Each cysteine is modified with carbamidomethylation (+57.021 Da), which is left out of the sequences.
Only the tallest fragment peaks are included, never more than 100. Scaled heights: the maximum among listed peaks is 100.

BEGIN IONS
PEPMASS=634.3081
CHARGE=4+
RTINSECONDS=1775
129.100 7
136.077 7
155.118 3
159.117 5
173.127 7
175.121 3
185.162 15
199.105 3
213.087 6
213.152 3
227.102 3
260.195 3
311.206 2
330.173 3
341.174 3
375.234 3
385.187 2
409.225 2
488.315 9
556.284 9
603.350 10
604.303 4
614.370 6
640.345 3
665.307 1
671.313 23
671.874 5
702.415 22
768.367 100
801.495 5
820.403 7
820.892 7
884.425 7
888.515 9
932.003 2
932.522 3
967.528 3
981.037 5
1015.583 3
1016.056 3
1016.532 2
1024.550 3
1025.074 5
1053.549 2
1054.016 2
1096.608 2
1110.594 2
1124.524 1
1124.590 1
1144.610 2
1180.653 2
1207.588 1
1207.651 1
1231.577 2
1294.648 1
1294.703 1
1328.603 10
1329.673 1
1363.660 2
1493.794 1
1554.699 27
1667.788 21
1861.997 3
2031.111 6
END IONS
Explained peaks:
768.37,y6
1554.70,b13
671.31,y5
1667.79,b14
1328.60,b11
556.28,y4
136.08,imm. Y
213.09,internal DP
175.12,y1
227.10,internal PE
409.23,y3
Sequences that fit:
- KFQSAGYFFHDPELVPDFAYR, probable
Modifications: none; Elemental formula: C122H164N28O32; Calculated monoisotopic mass: 2533.2066 Da; Share of listed intensity explained: 49%; Cleavages seen: 8 of 20

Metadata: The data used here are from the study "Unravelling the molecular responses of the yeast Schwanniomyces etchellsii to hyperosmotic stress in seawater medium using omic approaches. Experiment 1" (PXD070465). The sample: organism: Schwanniomyces etchellsii; strain: CECT 11406; material: yeast cells. Digestion was done with trypsin. Data were collected on TripleTOF 6600+.